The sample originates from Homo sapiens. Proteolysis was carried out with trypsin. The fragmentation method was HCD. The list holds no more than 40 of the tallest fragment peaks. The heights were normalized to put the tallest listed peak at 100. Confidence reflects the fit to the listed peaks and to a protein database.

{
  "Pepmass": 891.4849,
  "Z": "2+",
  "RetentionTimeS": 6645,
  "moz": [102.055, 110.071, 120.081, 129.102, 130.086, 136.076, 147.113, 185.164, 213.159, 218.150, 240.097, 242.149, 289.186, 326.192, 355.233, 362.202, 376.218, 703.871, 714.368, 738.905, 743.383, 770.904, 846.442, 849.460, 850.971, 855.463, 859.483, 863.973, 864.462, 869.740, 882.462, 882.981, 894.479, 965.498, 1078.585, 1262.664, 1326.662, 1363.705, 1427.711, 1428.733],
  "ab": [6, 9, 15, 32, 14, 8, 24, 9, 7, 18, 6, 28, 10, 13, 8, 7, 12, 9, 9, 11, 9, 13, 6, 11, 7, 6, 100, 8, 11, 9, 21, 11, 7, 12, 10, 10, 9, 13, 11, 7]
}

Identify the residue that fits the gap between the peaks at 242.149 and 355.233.
The gap amounts to 113.084; the matching residue is leucine or isoleucine (L/I) at residue mass 113.084.

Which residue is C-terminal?
Lysine, written K.

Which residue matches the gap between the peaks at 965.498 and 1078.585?
Subtraction gives 113.087, which matches the residue mass of leucine or isoleucine (L/I) (113.084).

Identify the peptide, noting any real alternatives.
GAILTTM(ox)LATRNFSAAK, probability 0.99

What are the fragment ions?
imm F 120.081, y1-18 129.102, y1-17 130.086, y1 147.113, y2 218.150, b3 242.149, y3 289.186, b4 355.233, y4 376.218, b13^2 703.871, y13^2 714.368, y14-64^2 738.905, y14^2 770.904, parent-64^2 859.483, parent-18^2 882.462, parent-17^2 882.981, y8 894.479, y9 965.498, y10 1078.585, y12 1326.662, y13 1427.711

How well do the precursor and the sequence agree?
Since the calculated m/z is 891.4826, the error works out to +2.6 ppm.